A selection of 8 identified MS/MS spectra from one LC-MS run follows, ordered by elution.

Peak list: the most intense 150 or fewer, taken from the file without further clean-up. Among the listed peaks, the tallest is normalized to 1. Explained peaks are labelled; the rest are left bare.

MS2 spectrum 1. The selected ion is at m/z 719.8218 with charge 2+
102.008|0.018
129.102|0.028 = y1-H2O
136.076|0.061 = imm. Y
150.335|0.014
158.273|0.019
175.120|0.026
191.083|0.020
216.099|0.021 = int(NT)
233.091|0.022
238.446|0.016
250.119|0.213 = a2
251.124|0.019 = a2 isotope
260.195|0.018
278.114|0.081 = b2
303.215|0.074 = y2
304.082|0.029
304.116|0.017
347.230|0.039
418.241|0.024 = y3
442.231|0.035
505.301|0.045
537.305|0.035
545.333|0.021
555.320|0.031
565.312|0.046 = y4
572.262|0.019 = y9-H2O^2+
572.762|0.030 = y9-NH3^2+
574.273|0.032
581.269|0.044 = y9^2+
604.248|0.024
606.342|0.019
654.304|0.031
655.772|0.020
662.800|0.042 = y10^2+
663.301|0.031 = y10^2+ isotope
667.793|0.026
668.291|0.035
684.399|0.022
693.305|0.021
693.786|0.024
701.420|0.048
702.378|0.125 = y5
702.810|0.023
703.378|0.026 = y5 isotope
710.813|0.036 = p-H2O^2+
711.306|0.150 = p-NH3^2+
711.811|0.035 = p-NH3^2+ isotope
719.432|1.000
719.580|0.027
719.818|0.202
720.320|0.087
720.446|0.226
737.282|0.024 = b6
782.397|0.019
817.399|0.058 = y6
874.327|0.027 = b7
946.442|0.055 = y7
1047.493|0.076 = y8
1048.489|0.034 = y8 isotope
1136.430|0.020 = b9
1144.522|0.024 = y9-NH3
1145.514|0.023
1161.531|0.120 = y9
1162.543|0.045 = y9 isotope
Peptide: NYNTEDHFDRK [confident]
Backbone bonds with an ion: 9 of 10

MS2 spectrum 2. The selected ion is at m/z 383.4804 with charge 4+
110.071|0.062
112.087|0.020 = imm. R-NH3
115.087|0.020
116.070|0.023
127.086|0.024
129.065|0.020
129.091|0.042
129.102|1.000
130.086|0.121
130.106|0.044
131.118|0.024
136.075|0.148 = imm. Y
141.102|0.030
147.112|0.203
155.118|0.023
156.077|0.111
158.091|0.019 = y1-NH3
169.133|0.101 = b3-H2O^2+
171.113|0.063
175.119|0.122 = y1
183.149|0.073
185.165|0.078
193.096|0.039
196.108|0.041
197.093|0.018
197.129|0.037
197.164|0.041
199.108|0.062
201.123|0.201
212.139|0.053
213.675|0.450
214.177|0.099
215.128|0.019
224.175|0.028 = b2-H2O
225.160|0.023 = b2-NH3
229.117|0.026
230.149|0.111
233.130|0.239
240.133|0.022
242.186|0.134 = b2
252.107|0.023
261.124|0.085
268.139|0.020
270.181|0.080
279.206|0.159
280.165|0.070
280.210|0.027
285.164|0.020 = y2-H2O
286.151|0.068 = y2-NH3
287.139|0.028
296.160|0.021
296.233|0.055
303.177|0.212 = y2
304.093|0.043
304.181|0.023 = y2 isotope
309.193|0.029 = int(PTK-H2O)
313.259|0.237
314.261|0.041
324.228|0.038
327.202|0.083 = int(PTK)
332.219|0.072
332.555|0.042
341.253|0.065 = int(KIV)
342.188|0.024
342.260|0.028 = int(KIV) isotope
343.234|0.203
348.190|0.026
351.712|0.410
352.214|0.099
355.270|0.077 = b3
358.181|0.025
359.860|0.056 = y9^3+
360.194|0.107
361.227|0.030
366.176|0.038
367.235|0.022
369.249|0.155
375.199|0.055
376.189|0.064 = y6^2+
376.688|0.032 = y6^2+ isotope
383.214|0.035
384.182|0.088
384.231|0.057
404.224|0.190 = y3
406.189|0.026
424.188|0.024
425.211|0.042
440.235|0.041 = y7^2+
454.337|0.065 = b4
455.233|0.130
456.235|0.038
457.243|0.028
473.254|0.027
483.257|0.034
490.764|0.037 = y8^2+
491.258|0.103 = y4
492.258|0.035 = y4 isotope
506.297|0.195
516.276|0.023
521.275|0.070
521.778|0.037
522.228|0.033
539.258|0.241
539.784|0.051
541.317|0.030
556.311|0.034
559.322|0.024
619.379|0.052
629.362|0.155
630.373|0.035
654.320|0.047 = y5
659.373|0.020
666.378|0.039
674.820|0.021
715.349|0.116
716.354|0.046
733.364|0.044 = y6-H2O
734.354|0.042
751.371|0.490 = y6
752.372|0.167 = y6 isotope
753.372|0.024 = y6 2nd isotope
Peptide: IKIVPTKPYSTQR [confident]
Backbone bonds with an ion: 11 of 12

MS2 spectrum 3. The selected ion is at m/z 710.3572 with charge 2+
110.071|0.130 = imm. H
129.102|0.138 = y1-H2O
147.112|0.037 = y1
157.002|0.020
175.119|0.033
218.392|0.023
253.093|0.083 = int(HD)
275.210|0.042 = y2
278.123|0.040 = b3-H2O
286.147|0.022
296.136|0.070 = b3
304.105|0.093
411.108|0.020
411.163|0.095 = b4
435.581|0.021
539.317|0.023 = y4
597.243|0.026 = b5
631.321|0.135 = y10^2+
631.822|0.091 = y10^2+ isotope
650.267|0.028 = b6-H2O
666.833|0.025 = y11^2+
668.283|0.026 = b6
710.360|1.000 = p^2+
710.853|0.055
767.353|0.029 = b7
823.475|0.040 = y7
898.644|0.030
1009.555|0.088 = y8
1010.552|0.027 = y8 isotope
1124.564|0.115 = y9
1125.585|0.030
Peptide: SAHDWAVNTYKK [confident]
Backbone bonds with an ion: 10 of 11

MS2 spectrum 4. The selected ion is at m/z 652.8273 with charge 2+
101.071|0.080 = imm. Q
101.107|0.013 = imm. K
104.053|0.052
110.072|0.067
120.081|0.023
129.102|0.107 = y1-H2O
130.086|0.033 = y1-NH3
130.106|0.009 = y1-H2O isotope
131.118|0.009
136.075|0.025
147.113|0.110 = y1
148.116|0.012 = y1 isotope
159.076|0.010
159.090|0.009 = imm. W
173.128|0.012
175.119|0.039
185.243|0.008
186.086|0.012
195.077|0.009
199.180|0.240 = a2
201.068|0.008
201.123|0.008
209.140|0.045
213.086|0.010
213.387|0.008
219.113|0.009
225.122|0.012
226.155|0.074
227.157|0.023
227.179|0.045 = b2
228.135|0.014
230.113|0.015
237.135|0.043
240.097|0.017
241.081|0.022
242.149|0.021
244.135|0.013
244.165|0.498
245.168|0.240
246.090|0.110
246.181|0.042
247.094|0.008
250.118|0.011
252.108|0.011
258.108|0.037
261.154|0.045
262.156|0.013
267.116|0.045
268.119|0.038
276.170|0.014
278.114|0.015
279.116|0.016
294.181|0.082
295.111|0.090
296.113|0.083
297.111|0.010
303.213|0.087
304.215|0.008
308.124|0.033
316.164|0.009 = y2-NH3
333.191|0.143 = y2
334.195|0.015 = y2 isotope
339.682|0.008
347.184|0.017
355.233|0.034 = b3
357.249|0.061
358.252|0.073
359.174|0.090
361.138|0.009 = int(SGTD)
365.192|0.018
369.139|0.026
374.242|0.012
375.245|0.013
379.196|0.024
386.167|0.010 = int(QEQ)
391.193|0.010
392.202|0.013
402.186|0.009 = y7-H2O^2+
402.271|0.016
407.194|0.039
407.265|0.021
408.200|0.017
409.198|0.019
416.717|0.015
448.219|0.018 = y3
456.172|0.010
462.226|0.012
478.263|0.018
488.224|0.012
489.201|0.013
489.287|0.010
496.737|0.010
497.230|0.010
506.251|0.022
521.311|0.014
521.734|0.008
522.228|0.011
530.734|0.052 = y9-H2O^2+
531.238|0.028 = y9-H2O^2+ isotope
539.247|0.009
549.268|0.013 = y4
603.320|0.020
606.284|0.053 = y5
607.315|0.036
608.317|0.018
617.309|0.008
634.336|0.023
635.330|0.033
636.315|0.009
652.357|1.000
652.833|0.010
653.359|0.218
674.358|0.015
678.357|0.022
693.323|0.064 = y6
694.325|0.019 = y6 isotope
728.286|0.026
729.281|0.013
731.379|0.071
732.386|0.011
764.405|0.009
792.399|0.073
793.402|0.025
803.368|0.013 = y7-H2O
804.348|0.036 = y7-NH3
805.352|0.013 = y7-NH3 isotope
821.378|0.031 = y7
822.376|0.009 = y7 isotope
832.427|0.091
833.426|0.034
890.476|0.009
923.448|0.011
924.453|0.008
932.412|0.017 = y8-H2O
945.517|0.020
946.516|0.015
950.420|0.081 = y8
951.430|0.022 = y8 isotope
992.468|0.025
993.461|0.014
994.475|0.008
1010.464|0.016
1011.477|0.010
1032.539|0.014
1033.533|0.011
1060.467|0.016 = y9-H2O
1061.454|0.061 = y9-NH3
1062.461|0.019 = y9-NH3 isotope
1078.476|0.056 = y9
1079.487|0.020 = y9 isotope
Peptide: LIQEQSGTDWK [confident]
Backbone bonds with an ion: 9 of 10

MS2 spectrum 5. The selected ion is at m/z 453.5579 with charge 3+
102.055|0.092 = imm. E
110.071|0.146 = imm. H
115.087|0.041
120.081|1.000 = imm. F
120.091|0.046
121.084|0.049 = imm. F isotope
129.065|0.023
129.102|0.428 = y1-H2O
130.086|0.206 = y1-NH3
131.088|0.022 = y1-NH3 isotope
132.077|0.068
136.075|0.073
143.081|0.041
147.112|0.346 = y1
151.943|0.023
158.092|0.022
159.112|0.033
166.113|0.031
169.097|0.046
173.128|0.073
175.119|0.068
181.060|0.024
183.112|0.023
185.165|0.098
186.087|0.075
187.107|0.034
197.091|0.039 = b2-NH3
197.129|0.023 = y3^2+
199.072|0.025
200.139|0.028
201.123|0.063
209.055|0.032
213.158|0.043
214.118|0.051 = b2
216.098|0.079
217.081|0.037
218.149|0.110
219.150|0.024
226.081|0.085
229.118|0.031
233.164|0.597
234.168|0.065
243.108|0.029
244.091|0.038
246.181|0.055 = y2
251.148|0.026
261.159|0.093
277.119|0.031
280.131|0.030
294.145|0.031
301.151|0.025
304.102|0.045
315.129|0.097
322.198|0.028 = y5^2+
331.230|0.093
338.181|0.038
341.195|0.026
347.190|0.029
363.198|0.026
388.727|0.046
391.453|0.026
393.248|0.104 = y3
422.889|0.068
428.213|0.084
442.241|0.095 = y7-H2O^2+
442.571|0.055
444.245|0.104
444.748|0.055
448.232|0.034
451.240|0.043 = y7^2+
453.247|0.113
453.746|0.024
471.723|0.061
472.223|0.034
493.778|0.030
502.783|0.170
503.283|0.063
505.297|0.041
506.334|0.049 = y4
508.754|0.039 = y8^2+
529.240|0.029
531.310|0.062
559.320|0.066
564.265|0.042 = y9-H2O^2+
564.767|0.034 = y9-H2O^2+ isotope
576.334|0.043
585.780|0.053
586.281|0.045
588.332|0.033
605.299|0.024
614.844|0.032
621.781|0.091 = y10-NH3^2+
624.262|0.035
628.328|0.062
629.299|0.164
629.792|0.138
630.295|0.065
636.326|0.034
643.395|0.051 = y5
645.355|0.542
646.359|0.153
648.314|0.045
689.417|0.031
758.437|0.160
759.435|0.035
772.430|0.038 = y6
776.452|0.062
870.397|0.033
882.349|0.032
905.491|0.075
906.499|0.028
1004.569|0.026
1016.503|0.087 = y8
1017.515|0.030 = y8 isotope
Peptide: VNEDEEHIFVK [confident]
Backbone bonds with an ion: 9 of 10
Another precursor seems to contribute: NQLVESLKETAK [z=3] - 218.149 (y2), 243.108 (b2), 576.334 (y5), 689.417 (y6), 776.452 (y7), 905.491 (y8)

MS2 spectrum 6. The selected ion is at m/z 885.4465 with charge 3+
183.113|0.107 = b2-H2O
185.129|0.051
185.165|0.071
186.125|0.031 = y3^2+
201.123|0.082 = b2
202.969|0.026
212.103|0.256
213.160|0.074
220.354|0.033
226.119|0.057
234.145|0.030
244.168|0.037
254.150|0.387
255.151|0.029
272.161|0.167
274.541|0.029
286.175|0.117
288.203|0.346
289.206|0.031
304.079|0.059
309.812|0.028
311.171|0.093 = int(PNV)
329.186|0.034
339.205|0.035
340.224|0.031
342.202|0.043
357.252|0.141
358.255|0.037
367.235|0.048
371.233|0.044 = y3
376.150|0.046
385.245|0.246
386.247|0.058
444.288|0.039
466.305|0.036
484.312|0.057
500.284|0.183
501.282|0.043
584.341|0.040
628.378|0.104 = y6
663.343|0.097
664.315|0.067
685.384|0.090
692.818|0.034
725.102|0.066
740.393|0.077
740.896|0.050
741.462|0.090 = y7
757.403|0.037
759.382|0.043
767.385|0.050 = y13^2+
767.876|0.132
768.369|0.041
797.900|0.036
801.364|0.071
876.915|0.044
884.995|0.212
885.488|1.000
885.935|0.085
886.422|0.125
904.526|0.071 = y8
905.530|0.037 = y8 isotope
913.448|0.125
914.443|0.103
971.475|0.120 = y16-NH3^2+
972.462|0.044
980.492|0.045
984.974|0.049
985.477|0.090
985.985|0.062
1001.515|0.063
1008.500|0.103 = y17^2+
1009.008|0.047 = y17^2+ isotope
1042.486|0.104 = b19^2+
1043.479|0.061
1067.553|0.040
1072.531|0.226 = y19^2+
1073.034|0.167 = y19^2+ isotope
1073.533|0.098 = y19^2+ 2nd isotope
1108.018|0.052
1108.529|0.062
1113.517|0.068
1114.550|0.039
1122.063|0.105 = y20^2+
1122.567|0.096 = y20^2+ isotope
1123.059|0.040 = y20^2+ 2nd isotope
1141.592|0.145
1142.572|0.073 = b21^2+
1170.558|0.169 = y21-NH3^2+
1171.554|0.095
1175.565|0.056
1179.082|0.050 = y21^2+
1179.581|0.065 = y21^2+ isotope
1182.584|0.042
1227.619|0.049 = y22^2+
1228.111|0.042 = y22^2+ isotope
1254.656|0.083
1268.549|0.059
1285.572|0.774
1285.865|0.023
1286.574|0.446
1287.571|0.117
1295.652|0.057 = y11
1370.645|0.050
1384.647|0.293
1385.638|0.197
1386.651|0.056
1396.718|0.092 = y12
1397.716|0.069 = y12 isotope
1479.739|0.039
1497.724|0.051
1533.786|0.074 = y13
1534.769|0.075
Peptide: LSPNVGAGVYYHTNNYYLGLSVPR [confident]
Backbone bonds with an ion: 13 of 23

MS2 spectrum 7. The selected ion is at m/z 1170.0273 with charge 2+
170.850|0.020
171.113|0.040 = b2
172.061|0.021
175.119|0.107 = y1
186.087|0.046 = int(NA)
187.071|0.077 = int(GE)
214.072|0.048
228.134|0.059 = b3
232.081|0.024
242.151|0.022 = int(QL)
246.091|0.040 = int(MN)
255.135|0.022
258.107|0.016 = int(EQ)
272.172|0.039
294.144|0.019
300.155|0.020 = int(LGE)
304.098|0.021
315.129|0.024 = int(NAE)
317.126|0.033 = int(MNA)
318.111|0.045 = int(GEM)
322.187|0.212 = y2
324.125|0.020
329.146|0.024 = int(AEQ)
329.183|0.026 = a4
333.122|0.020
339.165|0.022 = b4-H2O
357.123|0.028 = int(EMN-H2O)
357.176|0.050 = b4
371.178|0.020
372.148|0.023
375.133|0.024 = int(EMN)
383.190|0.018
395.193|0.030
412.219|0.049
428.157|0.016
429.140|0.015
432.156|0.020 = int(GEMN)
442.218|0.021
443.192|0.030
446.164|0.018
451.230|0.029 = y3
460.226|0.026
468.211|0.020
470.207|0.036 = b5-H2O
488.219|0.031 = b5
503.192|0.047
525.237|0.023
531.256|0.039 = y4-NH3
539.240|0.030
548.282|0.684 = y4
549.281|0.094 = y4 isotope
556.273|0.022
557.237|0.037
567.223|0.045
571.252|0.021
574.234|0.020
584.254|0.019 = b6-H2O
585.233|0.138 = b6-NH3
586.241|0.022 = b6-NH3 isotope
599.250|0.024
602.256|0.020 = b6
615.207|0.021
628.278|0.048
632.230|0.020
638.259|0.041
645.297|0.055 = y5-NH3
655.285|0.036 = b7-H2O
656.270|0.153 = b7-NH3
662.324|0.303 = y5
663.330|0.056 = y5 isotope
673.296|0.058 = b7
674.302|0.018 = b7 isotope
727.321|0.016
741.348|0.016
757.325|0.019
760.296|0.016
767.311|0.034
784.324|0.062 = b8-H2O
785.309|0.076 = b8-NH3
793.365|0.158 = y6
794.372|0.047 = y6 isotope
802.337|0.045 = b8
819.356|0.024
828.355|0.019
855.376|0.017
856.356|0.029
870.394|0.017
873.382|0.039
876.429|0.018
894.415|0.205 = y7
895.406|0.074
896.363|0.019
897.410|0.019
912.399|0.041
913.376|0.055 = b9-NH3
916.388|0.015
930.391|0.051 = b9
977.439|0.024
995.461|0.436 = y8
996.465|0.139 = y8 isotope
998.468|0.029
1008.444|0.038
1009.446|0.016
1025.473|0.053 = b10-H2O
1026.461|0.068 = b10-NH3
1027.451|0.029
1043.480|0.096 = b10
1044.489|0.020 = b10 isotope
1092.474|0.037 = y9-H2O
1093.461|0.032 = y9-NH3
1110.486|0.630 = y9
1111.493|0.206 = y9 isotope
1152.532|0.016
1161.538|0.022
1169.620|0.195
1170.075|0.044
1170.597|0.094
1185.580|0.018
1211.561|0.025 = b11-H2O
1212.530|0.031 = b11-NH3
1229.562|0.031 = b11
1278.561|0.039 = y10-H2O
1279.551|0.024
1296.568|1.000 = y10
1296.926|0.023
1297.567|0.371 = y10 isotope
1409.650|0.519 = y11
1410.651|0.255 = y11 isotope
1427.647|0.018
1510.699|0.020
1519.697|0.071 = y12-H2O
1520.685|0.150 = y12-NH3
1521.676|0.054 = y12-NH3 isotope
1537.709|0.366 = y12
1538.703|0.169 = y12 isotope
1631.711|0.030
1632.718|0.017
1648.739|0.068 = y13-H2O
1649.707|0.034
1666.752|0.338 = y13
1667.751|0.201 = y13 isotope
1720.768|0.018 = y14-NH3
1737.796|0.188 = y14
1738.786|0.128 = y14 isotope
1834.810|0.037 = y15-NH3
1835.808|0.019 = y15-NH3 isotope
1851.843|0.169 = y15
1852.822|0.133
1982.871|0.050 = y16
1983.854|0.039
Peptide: GLGEMNAEQLWDTTMNPEFR [confident]
Backbone bonds with an ion: 18 of 19

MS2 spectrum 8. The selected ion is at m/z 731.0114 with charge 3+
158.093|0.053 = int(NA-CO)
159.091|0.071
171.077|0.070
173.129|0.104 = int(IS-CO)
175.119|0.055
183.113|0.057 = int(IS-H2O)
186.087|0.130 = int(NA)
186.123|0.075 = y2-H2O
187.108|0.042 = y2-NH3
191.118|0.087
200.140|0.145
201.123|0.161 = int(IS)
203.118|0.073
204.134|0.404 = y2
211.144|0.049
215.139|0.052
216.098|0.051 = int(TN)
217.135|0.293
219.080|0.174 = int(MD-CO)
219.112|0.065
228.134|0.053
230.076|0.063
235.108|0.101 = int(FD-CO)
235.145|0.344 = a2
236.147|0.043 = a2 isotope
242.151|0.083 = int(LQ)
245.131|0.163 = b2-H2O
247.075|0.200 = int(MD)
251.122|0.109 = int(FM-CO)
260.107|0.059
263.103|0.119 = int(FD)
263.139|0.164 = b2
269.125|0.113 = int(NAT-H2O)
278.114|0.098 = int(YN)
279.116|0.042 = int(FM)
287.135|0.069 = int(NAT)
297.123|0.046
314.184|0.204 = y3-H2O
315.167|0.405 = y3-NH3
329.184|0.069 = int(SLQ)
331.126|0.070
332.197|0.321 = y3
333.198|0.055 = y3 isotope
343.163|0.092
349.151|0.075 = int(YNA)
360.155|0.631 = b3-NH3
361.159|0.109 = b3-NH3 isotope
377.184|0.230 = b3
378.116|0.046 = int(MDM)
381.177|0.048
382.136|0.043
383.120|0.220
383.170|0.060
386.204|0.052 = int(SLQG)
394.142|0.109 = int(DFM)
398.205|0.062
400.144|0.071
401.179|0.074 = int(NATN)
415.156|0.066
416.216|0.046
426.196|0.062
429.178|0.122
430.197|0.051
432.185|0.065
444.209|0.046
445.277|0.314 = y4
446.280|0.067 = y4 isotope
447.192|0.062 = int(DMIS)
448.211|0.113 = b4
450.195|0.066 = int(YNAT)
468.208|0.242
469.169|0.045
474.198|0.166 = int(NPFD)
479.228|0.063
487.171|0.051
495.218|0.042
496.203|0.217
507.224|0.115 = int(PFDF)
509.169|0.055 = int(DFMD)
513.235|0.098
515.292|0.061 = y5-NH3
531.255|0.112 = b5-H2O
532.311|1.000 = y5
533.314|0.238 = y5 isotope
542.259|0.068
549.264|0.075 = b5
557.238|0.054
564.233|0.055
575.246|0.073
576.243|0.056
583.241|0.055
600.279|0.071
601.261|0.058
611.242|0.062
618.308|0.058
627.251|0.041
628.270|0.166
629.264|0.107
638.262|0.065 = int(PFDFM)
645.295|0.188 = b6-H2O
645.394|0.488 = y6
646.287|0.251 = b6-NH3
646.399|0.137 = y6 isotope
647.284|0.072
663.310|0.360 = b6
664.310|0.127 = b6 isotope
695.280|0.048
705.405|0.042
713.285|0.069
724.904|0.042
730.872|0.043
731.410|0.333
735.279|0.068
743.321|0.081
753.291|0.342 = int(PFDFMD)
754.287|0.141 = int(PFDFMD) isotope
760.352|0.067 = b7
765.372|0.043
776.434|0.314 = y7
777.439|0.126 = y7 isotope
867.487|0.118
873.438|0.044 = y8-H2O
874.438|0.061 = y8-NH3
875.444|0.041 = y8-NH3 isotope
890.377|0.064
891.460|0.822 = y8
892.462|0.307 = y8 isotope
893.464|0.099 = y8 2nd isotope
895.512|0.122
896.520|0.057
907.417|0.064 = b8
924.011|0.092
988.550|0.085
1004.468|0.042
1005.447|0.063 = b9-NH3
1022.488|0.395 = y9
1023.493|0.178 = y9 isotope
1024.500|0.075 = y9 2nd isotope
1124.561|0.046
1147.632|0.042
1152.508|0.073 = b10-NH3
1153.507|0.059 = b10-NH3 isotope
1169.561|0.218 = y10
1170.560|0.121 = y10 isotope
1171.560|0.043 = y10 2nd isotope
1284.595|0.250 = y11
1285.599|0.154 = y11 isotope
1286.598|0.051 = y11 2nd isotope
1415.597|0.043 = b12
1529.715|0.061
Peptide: VYNATNPFDFMDMISLQGK [confident]
Backbone bonds with an ion: 16 of 18

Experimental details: Organism of origin: Maribacter sp. MAR_2009_72. Sample conditions: strain: MAR_2009_72 (DSM 29384); material: cells; medium: HaHa_100V with 0.3 g/L casamino acids; treatment: galactose; dose: 2 g/L; time: harvest at OD600 0.25. Enzyme used for proteolysis: trypsin. Mass spectrometer: Q Exactive HF. Fragmentation method: HCD.